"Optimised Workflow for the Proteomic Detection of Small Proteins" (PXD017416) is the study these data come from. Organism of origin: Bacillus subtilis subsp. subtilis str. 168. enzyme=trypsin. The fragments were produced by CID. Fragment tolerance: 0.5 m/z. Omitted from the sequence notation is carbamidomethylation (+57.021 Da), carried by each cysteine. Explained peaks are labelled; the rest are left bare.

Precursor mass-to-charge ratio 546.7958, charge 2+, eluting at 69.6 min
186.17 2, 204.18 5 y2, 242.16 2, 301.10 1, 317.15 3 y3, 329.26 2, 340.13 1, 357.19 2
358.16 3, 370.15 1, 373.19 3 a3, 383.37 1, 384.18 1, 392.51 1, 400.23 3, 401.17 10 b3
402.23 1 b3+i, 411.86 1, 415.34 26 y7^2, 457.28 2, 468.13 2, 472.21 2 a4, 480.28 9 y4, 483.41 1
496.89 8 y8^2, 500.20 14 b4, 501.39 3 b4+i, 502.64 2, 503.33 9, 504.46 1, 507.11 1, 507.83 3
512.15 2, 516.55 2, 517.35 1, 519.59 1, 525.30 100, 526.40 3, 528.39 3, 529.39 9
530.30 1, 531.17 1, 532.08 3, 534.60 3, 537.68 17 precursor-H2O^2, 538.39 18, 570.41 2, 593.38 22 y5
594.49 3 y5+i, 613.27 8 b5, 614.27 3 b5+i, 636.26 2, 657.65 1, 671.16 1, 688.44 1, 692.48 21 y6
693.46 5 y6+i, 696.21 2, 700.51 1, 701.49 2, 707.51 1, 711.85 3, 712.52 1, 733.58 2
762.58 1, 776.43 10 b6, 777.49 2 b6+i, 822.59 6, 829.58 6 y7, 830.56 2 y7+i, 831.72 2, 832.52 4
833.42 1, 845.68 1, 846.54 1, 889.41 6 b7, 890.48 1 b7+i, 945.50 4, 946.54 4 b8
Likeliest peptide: (carb)-GYHVIYIGK - 85%; none of these - 15%
Mods: carbamylation on the N-terminus
Precursor error: +0.6 ppm
Matched intensity: 46%
Bonds covered: 8 of 8
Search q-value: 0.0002
From protein: 4-hydroxy-3-methylbut-2-enyl diphosphate reductase (ispH, P54473)
Protein positions: 120-128
Taxon: Bacillus subtilis
Order not fixed by the main ion series: none